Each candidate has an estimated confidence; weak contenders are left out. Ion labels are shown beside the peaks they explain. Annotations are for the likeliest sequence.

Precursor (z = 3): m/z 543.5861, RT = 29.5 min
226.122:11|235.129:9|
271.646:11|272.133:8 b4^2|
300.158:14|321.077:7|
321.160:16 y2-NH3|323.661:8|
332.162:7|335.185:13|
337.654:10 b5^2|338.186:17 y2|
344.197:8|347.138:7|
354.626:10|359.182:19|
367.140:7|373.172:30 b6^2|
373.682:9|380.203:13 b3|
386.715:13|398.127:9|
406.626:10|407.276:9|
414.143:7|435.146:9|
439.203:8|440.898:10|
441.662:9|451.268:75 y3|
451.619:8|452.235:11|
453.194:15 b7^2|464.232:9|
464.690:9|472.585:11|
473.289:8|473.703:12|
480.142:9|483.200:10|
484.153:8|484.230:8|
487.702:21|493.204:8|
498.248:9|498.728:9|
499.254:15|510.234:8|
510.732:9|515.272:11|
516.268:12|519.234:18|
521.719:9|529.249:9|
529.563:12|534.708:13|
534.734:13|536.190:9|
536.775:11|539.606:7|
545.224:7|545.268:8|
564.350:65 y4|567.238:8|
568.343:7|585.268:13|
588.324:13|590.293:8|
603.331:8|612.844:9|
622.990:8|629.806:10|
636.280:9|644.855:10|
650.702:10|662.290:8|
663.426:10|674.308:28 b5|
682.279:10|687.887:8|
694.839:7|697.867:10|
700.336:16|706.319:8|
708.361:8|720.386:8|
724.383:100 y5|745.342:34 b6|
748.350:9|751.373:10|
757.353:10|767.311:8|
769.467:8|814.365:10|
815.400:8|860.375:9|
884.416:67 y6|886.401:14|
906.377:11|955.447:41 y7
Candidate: HGK(+57.02)YMAC(+57.02)C(+57.02)LLYR, probability 50%; alternatively H(+57.02)GKYMAC(+57.02)C(+57.02)LLYR, probability 10%
Observed mass: 1627.736 Da

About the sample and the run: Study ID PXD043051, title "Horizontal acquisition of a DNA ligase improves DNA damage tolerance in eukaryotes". Species of origin: Adineta vaga. Experimental condition: material: whole animal soluble protein extract. Proteins were cut into peptides with trypsin. Instrument used: timsTOF Pro.